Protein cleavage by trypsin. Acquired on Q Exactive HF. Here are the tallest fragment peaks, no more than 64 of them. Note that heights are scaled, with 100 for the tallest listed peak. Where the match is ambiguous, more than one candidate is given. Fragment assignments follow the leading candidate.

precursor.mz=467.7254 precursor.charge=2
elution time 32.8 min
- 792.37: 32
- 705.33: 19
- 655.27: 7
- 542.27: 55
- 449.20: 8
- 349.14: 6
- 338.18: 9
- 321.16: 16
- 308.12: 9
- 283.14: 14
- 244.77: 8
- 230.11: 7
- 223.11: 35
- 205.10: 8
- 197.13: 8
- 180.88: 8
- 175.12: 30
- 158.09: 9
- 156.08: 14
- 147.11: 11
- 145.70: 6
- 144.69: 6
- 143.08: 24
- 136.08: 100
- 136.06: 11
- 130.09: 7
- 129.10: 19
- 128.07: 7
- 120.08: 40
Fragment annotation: 120.08 [immonium F] | 136.08 [immonium Y] | 143.08 [b2+] | 158.09 [y1-NH3+] | 175.12 [y1+] | 205.10 [int GF] | 230.11 [b3+] | 308.12 [int SYG] | 321.16 [y2-NH3+] | 338.18 [y2+] | 542.27 [y4+] | 705.33 [y5+] | 792.37 [y6+]
Possible peptides:
* AASYGFYR | 99%
Modified residues: none
Precursor mass error: +1.9 ppm
Share of listed intensity explained: 67%
Cleavages seen: 5 of 7
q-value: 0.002
Protein: Calponin-homology (CH) domain-containing protein (PROFUN_01425, A0A2P6NT70)
Organism: Planoprotostelium fungivorum
Peptide ends: one end was not made by the enzyme